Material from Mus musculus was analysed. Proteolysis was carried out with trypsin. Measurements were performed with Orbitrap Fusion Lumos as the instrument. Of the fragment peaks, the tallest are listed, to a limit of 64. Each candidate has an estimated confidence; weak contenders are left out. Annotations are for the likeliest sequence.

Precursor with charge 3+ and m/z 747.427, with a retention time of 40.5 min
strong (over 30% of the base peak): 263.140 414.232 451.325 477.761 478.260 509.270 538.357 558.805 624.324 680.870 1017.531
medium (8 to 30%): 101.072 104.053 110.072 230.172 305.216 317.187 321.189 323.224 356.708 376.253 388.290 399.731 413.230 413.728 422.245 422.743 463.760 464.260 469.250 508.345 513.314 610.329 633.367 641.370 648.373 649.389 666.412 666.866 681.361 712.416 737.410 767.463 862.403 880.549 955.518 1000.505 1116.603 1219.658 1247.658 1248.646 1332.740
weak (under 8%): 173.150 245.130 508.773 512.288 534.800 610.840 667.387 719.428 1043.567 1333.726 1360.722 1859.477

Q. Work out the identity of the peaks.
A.
mz,ion
451.325,y1+
538.357,y2+
666.412,y3+
767.463,y4+
880.549,y5+
633.367,b3+
317.187,b3++
1017.531,b7+
509.270,b7++
1116.603,b8+
558.805,b8++
1247.658,b9+
624.324,b9++
1360.722,b10+
680.870,b10++
737.410,b11++
649.389,y3-NH3+
712.416,b4-H2O+
356.708,b4-H2O++
1000.505,b7-NH3+
1332.740,a10+
101.072,imm Q
104.053,imm M
305.216,cleaved tag

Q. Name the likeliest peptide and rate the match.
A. [+304.2071]-GRDPTADVMLLTQSK[+304.2071] (99%)